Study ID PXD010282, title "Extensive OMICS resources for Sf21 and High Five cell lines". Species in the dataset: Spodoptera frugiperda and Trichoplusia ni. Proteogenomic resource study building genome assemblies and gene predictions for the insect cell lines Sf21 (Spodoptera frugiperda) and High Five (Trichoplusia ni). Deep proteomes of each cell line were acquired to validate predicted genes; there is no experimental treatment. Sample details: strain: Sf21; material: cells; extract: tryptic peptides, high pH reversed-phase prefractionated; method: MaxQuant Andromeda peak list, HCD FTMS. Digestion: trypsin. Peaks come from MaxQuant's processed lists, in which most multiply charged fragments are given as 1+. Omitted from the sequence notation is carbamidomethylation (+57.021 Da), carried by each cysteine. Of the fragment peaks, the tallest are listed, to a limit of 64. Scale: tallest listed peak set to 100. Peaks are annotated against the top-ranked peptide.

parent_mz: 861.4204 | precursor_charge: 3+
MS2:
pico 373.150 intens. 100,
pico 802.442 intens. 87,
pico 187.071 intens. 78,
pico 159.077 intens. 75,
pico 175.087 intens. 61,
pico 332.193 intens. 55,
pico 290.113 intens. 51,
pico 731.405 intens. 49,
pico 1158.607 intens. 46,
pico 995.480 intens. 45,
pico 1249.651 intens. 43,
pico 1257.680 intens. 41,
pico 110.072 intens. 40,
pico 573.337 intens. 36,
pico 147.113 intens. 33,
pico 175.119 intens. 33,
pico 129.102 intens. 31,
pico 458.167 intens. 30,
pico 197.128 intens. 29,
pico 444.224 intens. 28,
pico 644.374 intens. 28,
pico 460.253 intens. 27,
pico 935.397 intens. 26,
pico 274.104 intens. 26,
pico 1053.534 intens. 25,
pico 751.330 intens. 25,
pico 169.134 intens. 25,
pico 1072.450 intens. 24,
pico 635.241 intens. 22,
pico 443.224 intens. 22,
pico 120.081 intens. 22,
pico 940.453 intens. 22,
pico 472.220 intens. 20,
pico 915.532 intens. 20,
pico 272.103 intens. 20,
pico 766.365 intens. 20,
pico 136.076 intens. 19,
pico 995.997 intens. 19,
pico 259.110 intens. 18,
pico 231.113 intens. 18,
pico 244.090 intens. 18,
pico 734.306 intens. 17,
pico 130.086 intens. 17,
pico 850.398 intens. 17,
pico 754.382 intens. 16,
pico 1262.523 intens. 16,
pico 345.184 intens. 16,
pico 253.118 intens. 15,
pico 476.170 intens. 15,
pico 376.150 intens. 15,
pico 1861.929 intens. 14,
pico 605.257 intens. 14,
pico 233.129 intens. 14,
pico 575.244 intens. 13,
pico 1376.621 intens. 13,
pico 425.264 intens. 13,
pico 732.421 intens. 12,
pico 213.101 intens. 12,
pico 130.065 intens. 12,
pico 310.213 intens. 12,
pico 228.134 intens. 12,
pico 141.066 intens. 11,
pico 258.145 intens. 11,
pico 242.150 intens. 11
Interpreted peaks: 147.113 y1, 332.193 y3, 460.253 y4, 573.337 y5, 644.374 y6, 731.405 y7, 802.442 y8, 915.532 y9, 1158.607 y11, 1257.680 y12, 187.071 b2, 274.104 b3, 575.244 b5, 129.102 y1-H2O, 130.086 y1-NH3, 258.145 y2-NH3, 443.224 y4-NH3, 1861.929 y17-H2O, 995.997 y18-NH3²⁺, 458.167 b4-H2O, 159.077 a2, 228.134 internal VQ, 242.150 internal LQ, 244.090 internal NE, 272.103 internal SW(+15.99)-H2O, 290.113 internal SW(+15.99), 110.072 Imm-H
Peptide call: DASW(+15.99)VQQEEHVVNELASALQGQK
Posterior probability: 75%
Next best: none of these - 25%
Measured neutral mass: 2581.239 Da